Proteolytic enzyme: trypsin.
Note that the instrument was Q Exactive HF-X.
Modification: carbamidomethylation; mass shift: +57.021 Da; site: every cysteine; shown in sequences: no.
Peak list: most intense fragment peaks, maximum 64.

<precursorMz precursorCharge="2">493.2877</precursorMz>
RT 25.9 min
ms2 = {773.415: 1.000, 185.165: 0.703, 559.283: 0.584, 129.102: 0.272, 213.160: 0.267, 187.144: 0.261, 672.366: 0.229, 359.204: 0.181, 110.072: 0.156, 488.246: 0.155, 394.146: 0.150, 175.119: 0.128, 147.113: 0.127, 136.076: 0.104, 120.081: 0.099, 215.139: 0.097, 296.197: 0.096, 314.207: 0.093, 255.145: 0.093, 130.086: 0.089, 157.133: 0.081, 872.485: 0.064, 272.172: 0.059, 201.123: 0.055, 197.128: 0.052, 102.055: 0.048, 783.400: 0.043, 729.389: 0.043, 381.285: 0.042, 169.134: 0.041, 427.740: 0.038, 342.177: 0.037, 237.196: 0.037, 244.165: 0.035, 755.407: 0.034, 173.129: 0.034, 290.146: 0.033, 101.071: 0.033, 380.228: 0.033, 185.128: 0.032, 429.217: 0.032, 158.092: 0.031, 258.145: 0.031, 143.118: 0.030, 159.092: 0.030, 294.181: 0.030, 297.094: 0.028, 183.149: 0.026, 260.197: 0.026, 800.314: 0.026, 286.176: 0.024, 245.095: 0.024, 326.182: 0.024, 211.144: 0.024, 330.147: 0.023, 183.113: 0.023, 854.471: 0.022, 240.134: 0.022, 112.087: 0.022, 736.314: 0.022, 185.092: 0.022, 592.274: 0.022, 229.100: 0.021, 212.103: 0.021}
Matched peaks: {"102.06": "immonium E", "112.09": "immonium R-NH3", "157.13": "internal-LA-CO", "158.09": "y1-NH3", "173.13": "internal-VT-CO", "175.12": "y1", "183.11": "internal-VT-H2O", "185.09": "internal-SP", "185.13": "internal-LA", "185.17": "a2", "187.14": "internal-TL-CO", "197.13": "internal-TL-H2O", "201.12": "internal-VT", "213.16": "b2", "215.14": "internal-TL", "255.15": "y2-NH3", "272.17": "y2", "286.18": "internal-TLA", "296.20": "b3-H2O", "314.21": "b3", "342.18": "y3-NH3", "359.20": "y3", "427.74": "y8-H2O++", "488.25": "y4", "559.28": "y5", "672.37": "y6", "755.41": "y7-H2O", "773.42": "y7", "854.47": "y8-H2O", "872.49": "y8"}
Leading candidate: LVTLAESPR, probability 0.99
Modifications: none
Elemental formula: C43H76N12O14
Calculated monoisotopic mass: 984.5604 Da
Error: +0.5 ppm
Explained intensity: 72%
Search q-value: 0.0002
Stretches of unproven order: none